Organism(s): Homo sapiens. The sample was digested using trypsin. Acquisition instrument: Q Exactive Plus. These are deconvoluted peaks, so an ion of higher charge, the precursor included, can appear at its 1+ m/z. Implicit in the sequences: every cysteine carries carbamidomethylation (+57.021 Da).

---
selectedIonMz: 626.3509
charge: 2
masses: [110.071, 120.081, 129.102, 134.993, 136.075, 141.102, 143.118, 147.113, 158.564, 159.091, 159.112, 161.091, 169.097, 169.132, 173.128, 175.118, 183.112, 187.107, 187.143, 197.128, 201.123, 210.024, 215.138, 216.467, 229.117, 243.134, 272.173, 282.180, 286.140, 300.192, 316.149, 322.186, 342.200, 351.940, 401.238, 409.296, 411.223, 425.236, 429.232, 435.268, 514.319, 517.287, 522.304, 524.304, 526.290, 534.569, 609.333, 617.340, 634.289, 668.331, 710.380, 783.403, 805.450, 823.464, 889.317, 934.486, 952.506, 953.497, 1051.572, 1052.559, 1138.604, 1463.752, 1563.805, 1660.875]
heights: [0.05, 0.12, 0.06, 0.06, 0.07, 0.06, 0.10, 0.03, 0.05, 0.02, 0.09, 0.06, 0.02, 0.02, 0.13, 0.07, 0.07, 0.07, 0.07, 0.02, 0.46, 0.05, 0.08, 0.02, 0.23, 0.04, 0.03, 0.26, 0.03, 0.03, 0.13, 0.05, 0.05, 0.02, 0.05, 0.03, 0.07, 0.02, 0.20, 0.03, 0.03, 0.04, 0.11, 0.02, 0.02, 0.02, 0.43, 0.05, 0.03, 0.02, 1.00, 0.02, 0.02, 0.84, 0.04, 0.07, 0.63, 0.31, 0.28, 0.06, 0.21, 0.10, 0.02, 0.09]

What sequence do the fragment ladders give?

The neutral mass of the precursor (m/z 626.3509, 2+) is 1250.687 Da.

From a start of water plus a proton (19.018), the y ions read from the C-terminal end:
y1 175.118: +156.100 = R
y2 322.186: +147.068 = F
y3 435.268: +113.082 = L/I
y4 522.304: +87.036 = S
y5 609.333: +87.029 = S
y6 710.380: +101.047 = T
y7 823.464: +113.084 = L/I
y8 952.506: +129.042 = E
y9 1051.572: +99.066 = V
y10 1138.604: +87.032 = S
Gap from the last y ion to MH+: 113.09 = L/I

Stepping through the b ions from the N-terminus, beginning from a proton (1.007):
b2 201.123: +200.116 = a gap that fits L/I + S, or T + V (order open)
b3 300.192: +99.069 = V
b4 429.232: +129.040 = E

Assigned peptide LSVELTSSLFR, theoretical mass 1250.687 Da. Note that the steps do not separate L from I.

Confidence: 99%
Interpreted peaks: 175.118 (y1), 322.186 (y2), 435.268 (y3), 522.304 (y4), 609.333 (y5), 710.380 (y6), 823.464 (y7), 952.506 (y8), 1051.572 (y9), 526.290 (y9++), 1138.604 (y10), 201.123 (b2), 300.192 (b3), 429.232 (b4), 805.450 (y7-H2O), 517.287 (y9-H2O++), 183.112 (b2-H2O), 282.180 (b3-H2O), 411.223 (b4-H2O), 524.304 (b5-H2O), 173.128 (a2), 401.238 (a4), 617.340 (precursor-H2O++), 159.112 (int(SV-CO)), 169.097 (int(SV-H2O)), 187.107 (int(SV)), 187.143 (int(LT-CO)), 197.128 (int(LT-H2O)), 215.138 (int(LT)), 229.117 (int(VE)), 243.134 (int(EL)), 316.149 (int(SVE)), 342.200 (int(VEL)), 120.081 (imm F)